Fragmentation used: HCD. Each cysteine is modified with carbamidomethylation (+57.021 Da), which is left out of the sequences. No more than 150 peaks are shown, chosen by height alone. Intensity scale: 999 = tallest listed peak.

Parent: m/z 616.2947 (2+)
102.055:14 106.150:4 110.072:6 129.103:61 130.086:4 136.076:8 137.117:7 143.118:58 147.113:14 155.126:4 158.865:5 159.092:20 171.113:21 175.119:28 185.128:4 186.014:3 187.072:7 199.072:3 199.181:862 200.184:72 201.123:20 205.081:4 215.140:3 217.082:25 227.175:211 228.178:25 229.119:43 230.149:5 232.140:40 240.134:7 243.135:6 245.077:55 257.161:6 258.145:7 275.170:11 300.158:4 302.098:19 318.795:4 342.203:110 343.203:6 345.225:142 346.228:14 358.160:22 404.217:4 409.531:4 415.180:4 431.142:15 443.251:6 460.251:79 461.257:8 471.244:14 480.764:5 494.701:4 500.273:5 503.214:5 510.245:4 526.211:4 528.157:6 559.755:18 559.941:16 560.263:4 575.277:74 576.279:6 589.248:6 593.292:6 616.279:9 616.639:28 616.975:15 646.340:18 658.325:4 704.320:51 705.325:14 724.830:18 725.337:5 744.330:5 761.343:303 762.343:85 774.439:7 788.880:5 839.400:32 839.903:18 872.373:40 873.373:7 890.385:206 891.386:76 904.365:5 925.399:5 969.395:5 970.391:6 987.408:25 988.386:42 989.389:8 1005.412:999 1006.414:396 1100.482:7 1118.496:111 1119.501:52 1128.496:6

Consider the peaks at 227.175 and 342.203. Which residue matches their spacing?
Difference 115.028, in line with aspartate (D) (residue mass 115.027).

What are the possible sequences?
{"IIDEGEDDLGR": 0.99}

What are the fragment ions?
102.055 is immonium E, 143.118 is internal LG-28, 171.113 is internal LG, 175.119 is y1, 187.072 is internal EG, 199.181 is a2, 200.184 is a2 M+1, 201.123 is internal ID-28, 217.082 is internal DE-28, 227.175 is b2, 228.178 is b2 M+1, 229.119 is internal ID, 232.140 is y2, 245.077 is internal DE, 302.098 is internal DEG, 342.203 is b3, 343.203 is b3 M+1, 345.225 is y3, 346.228 is y3 M+1, 358.160 is internal IDE, 415.180 is internal IDEG, 431.142 is internal DEGE, 443.251 is a4, 460.251 is y4, 461.257 is y4 M+1, 471.244 is b4, 494.701 is y9-17(2+), 503.214 is y9(2+), 559.755 is y10(2+), 575.277 is y5, 576.279 is y5 M+1, 704.320 is y6, 705.325 is y6 M+1, 761.343 is y7, 762.343 is y7 M+1, 872.373 is y8-18, 873.373 is y8-18 M+1, 890.385 is y8, 891.386 is y8 M+1, 987.408 is y9-18, 988.386 is y9-17, 989.389 is y9-17 M+1, 1005.412 is y9, 1006.414 is y9 M+1, 1100.482 is y10-18, 1118.496 is y10, 1119.501 is y10 M+1

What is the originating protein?
Copper chaperone for superoxide dismutase (CCS, O14618), residues 199 to 209.

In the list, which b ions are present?
b2, b3 and b4.